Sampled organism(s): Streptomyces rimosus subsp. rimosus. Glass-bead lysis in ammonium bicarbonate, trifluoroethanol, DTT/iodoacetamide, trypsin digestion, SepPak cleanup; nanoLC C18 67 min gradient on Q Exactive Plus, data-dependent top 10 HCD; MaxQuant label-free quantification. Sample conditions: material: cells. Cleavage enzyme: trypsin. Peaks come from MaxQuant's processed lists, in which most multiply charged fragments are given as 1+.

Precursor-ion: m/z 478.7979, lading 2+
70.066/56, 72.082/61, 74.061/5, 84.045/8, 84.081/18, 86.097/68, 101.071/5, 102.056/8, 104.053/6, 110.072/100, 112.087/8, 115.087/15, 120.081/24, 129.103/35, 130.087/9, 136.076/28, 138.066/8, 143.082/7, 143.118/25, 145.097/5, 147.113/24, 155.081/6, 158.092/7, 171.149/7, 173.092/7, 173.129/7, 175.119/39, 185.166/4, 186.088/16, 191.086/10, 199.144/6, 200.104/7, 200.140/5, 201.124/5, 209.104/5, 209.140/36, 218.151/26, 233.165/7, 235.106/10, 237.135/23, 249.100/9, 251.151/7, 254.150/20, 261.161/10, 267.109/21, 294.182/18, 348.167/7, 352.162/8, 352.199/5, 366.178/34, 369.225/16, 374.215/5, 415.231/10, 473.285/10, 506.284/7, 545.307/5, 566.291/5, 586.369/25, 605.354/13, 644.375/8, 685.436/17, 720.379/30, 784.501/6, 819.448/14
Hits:
1. ATVVIVAQR 0.99
Mods: none; Monoisotopic mass: 955.5815 Da; Precursor mass error: -0.2 ppm; Share of listed intensity explained: 28%; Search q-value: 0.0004; Protein's organism: Streptomyces rimosus; Measured neutral mass: 955.581 Da; Residues whose order the peaks leave open: A1-T2, A7-Q8
Fragment matches:
72.08,immonium V
74.06,immonium T
84.05,immonium Q-NH3
86.10,immonium L/I
101.07,immonium Q
112.09,immonium R-NH3
145.10,a2
155.08,b2-H2O
158.09,y1-NH3
173.09,b2
175.12,y1
254.15,b3-H2O
374.22,y3
473.29,y4
586.37,y5
685.44,y6
784.50,y7